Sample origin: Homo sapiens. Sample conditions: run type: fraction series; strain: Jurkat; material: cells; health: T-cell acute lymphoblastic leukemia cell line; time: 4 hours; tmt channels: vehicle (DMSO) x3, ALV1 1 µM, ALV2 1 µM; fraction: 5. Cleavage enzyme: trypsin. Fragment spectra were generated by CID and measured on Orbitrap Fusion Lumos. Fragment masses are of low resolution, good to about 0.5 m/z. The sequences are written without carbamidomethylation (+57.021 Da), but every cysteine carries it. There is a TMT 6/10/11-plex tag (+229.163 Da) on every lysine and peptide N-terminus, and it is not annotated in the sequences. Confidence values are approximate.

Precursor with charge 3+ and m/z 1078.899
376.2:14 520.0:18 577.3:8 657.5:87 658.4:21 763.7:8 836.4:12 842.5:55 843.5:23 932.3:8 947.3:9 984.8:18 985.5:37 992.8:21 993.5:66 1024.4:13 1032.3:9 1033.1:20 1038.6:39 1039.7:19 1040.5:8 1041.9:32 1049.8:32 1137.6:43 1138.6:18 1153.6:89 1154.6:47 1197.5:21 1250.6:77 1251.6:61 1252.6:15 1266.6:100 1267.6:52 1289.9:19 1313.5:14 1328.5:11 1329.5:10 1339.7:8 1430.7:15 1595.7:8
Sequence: TEFTQGMILPTM(ox)NGESVDPVGQPALK 0.98
Molecular formula: C136[13C]8H234N32[15N]2O45S2 | Intensity explained: 72% | Cleavages seen: 12 of 25 | Measured neutral mass: 3233.675 Da
Fragment assignments:
y(1) 376.2
y(8)^2+ 520.0
y(9)^2+ 577.3
y(4) 657.5
y(4) 13C 658.4
y(13)^2+ 763.7
b(5) 836.4
y(6) 842.5
y(6) 13C 843.5
y(17)^2+ 993.5
b(7) 1024.4
y(8) 1038.6
y(8) 13C 1039.7
b(17)^2+ 1041.9
y(18)^2+ 1049.8
b(8) 1137.6
b(8) 13C 1138.6
y(9) 1153.6
y(9) 13C 1154.6
b(20)^2+ 1197.5
b(9) 1250.6
b(9) 13C 1251.6
b(22)^2+ 1289.9
y(11) 1339.7
b(11)-H2O or b(25)^2+ 1430.7
b(12) 1595.7